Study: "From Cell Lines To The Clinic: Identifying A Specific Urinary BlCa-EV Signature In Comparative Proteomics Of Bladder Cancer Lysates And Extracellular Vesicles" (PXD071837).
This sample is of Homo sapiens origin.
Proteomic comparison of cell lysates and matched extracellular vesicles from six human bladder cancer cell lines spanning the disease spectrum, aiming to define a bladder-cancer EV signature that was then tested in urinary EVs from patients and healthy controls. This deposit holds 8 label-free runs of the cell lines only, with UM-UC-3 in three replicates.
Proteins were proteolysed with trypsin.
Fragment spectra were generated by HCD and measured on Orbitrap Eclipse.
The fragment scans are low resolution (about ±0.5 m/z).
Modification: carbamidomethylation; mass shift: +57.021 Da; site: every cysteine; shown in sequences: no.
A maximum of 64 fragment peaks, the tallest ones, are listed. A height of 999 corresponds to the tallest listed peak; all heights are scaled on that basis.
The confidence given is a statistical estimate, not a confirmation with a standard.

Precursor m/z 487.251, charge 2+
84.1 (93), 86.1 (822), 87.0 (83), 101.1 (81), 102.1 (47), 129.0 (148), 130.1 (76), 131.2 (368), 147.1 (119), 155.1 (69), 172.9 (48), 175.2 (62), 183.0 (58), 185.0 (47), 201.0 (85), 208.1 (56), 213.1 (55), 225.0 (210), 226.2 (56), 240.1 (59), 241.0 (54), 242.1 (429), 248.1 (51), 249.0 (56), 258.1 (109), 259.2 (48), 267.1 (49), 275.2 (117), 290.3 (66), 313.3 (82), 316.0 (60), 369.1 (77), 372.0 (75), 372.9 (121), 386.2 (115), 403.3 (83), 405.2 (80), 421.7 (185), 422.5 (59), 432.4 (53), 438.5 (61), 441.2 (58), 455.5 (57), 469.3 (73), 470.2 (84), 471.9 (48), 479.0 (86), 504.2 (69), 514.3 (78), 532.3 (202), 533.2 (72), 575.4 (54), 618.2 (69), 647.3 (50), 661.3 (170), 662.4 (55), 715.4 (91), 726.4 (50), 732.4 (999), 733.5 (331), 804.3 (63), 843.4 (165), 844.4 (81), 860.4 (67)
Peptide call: LQAEEQQK (secure)
Mods: none
Formula: C40H68N12O16
Calculated monoisotopic mass: 972.4876 Da
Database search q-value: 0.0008
From protein: Vang-like protein 1 (VANGL1, Q8TAA9)
Position in protein: 375-382
Order not fixed by the main ion series: none
Peak assignments:
y1 147.1
y2 275.2
y3 403.3
y4 532.3
y5 661.3
y6 732.4
y7 860.4
b2 242.1
b3 313.3
y1-18 129.0
y3-17 386.2
y4-18 514.3
y6-17 715.4
y7-17 843.4
y7-18^2 421.7
b2-17 225.0
y4 isotope 533.2
y5 isotope 662.4
y6 isotope 733.5
y7-17 isotope 844.4